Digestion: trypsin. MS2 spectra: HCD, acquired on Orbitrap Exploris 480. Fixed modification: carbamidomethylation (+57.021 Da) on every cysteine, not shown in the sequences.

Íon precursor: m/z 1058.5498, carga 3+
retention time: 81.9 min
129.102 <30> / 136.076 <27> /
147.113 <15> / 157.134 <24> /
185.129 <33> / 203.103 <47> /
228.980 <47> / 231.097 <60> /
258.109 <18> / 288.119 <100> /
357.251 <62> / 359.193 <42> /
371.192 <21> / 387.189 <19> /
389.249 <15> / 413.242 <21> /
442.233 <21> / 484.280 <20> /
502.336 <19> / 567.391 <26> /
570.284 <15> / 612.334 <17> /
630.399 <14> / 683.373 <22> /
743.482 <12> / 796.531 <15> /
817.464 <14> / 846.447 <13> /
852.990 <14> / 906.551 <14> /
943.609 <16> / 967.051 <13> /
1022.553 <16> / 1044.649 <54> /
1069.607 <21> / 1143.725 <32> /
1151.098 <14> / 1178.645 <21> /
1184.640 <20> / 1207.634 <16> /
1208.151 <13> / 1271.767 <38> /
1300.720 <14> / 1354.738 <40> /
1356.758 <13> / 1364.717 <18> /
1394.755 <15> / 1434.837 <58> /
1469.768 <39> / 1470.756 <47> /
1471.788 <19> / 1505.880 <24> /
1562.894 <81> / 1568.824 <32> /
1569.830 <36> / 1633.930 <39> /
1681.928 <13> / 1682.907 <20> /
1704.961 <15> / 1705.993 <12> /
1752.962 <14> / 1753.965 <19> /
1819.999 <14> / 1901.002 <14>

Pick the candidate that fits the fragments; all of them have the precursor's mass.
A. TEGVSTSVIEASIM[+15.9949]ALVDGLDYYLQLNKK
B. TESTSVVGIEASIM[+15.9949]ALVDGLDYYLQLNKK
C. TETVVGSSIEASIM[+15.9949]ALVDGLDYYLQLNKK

Option: A; peptide: TEGVSTSVIEASIM[+15.9949]ALVDGLDYYLQLNKK. Matched ions (b and y): 16 for A, 14 for B and 14 for C.

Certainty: very strong
Peak identities: 147.113 y1; 389.249 y3; 502.336 y4; 630.399 y5; 743.482 y6; 906.551 y7; 1069.607 y8; 1184.640 y9; 1354.738 y11; 1469.768 y12; 1568.824 y13; 1681.928 y14; 1752.962 y15; 231.097 b2; 288.119 b3; 387.189 b4; 129.102 y1-H2O; 203.103 a2; 359.193 a4; 413.242 internal-VIEA; 136.076 immonium Y; 1569.830 y13 isotope; 1753.965 y15 isotope